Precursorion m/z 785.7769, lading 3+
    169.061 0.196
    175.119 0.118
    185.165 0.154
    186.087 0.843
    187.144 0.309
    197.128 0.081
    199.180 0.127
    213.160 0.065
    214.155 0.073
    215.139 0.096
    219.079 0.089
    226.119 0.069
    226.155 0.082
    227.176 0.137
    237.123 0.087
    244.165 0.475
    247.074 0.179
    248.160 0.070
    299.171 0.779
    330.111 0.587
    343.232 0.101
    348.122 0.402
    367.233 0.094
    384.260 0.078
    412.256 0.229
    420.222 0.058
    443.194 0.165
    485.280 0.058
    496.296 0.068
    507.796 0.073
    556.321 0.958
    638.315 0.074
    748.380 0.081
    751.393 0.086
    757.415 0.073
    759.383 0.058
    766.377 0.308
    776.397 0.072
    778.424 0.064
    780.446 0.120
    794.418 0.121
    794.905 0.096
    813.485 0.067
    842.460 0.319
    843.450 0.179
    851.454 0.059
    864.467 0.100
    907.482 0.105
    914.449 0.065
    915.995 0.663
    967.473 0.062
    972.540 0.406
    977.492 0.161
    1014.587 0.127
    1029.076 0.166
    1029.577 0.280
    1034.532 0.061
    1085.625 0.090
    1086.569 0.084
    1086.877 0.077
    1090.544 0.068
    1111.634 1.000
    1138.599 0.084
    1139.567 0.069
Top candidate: GQLLIFGATNWDLIGRKEVPK
Confidence: 90%
Molecular formula: C109H175N29O29
Calculated mass: 2354.3111 Da
Explained intensity: 40%
Bond coverage: 9 of 20
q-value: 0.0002
Precursor neutral mass: 2354.309 Da
Order not fixed by the main ion series: G1-Q2, G7-A8, T9-I14, G15-E18, P20-K21
Fragment assignments: 186.087: b_2, 299.171: b_3, 915.995: y_16++, 244.165: y_2, 972.540: y_17++, 842.460: y_15++, 1029.577: y_18++ isotope, 412.256: b_4, 169.061: b_2-NH3, 1029.076: y_18++, 907.482: y_16-NH3++, 343.232: y_3, 1085.625: y_19++, 226.155: y_2-H2O, 384.260: a_4, 813.485: y_7, 778.424: y_13++

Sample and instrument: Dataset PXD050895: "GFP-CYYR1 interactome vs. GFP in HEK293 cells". Derived from Homo sapiens. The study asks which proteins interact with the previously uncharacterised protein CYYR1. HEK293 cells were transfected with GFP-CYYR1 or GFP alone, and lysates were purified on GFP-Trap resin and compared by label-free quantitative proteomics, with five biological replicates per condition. Experimental condition: strain: HEK293; material: cell lysate; extract: GFP-Trap affinity pull-down. enzyme=trypsin. Data were collected with HCD fragmentation on Q Exactive HF-X.